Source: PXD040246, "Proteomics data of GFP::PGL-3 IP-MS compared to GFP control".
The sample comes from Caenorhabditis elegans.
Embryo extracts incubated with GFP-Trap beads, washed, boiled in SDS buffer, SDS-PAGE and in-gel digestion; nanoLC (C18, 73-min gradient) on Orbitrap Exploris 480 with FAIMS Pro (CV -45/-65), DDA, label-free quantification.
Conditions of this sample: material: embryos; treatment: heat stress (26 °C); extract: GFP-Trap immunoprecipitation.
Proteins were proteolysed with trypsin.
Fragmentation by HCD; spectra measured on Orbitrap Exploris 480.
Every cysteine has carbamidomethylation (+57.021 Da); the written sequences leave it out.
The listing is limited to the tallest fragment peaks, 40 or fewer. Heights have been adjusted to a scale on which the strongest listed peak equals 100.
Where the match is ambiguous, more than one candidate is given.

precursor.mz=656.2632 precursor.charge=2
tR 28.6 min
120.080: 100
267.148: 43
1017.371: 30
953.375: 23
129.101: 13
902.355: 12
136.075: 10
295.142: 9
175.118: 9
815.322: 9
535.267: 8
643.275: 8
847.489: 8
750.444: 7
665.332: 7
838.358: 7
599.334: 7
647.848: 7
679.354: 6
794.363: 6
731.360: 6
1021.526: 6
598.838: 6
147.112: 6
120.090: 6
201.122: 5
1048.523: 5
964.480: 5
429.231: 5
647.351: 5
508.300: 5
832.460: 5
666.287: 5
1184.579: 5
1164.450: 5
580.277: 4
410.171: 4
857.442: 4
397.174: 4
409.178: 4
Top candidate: FFDSGDYAM(ox)DK (0.99)
PTMs: oxidation on M9
Chemical formula: C58H78N12O21S
Monoisotopic mass: 1310.5125 Da
Precursor error: -0.5 ppm
Cleavages seen: 7 of 10
Taxon: Caenorhabditis elegans
Observed mass: 1310.512 Da
Residues whose order the peaks leave open: G5-D6, Y7-A8, M9-D10
Fragment assignments: y1 147.112 | y3 409.178 | y5 643.275 | y7 815.322 | y8 902.355 | y9 1017.371 | y10 1164.450 | b2 295.142 | b3 410.171 | y1-H2O 129.101 | y8-CH4SO 838.358 | a2 267.148 | imm. F 120.080 | imm. Y 136.075